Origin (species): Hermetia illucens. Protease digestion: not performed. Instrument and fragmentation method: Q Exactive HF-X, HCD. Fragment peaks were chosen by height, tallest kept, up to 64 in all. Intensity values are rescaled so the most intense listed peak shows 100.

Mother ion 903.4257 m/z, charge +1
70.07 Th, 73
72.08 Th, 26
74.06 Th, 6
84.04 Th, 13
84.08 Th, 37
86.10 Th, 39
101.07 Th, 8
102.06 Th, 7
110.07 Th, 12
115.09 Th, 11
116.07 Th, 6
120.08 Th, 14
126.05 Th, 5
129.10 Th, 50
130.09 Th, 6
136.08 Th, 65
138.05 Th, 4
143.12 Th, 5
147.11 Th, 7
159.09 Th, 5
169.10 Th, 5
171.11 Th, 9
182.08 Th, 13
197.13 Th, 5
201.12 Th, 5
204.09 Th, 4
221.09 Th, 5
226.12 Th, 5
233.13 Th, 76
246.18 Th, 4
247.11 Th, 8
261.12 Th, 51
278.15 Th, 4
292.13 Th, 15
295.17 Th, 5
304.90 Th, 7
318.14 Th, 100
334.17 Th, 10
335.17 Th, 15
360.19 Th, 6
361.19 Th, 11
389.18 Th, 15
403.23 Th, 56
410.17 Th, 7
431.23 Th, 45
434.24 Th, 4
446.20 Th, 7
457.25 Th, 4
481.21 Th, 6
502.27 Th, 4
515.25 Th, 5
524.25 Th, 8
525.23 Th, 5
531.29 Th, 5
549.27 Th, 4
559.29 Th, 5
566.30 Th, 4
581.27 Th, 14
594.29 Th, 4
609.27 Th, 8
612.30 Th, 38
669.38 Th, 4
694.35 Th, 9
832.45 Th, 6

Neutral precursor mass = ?
Neutral mass = 1 × (m/z − 1.00728) = 902.418 Da.

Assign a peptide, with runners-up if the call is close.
{"AGYPYGLY": "firm"}

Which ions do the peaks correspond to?
318.14 = internal GYP, 70.07 = imm(P), 136.08 = imm(Y), 431.23 = internal PYGL, 86.10 = imm(L/I), 612.30 = y5, 389.18 = b4, 292.13 = b3, 581.27 = a6, 182.08 = y1, 361.19 = a4, 334.17 = y3-H2O, 101.07 = a2, 609.27 = b6, 481.21 = internal GYPY, 515.25 = y4, 295.17 = y2

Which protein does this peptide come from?
Cuticle protein 16.5 (HERILL_LOCUS4718, A0A7R8UIS4), residues 106 to 113; it is shared, with other genes numbering 4.

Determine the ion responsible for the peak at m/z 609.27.
For m/z 609.27, the assignment is b6: the first 6 residues (AGYPYG), charge 1+.

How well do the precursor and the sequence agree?
The error is +1.1 ppm, given a calculated m/z of 903.4247.